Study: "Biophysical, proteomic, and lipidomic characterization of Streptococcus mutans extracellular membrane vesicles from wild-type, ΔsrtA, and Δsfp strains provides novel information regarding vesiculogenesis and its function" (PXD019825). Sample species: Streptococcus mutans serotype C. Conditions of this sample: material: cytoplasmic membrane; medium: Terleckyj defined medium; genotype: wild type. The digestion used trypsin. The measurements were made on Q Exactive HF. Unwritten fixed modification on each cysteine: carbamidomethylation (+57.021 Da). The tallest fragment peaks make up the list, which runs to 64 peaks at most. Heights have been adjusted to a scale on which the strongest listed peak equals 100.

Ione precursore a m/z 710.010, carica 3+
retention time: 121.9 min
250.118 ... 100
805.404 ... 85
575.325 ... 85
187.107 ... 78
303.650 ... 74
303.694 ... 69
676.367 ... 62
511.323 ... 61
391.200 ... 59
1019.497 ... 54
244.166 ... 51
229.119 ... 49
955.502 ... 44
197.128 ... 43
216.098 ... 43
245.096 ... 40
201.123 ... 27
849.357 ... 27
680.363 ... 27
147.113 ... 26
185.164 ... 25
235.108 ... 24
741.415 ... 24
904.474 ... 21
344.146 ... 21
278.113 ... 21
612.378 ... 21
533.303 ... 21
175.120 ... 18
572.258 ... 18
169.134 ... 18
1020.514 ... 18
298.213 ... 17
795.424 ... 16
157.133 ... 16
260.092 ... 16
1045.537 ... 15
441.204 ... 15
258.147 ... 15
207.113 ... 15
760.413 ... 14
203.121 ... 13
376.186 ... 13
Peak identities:
* 147.11 = y1
* 201.12 = y2-NH3
* 250.12 = a2
* 278.11 = b2
* 344.15 = int. LDD
* 376.19 = int. LDF
* 391.20 = b3
* 511.32 = y5-CH4SO
* 575.33 = y5
* 676.37 = y6
* 741.42 = y7-CH4SO
* 805.40 = y7
* 849.36 = b7
* 904.47 = y8
* 955.50 = y9-CH4SO
* 1019.50 = y9
Putative peptide: NYLDDLDFIDVETPM(ox)LAK (99%)
Chemical formula: C95H146N20O33S | Calculated mass: 2127.0082 Da | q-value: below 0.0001 | From protein: Aspartate--tRNA ligase 2 (aspS2, Q8DRV9) | Observed mass: 2127.008 Da | Order not shown by the fragments: N1-Y2, D4-D7, F8-I9, P14-A17